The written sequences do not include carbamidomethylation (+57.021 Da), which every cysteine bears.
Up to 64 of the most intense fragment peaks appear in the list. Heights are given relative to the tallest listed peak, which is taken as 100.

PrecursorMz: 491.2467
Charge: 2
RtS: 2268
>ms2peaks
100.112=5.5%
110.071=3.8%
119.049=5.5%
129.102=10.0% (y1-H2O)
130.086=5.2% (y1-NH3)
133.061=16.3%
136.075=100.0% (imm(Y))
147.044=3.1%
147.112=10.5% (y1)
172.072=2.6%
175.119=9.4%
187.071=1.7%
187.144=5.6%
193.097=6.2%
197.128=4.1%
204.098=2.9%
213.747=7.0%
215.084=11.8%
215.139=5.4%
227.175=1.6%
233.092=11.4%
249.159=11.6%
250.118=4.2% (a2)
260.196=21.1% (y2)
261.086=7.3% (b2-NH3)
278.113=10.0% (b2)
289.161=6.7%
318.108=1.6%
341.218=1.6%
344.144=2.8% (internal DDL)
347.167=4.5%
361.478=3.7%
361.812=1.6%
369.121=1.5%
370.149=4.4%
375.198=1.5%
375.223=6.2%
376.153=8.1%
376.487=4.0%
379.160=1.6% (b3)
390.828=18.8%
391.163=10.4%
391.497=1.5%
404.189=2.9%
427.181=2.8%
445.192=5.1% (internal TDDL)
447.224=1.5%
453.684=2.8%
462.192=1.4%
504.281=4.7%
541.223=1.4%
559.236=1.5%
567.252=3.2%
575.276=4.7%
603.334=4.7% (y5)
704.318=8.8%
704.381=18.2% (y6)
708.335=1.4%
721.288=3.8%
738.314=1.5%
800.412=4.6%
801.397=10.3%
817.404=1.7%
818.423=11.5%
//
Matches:
- NYTDDLLK - 70%
- YNTDDLLK - 15%
The peaks leave doubt about the order of one residue pair.

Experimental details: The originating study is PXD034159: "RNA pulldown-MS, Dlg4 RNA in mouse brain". The sample was sourced from Mus musculus. Recorded for this sample: material: brain lysate; extract: RNA pulldown eluate (biotin elution). Proteins were proteolysed with trypsin. The instrument used was Q Exactive HF.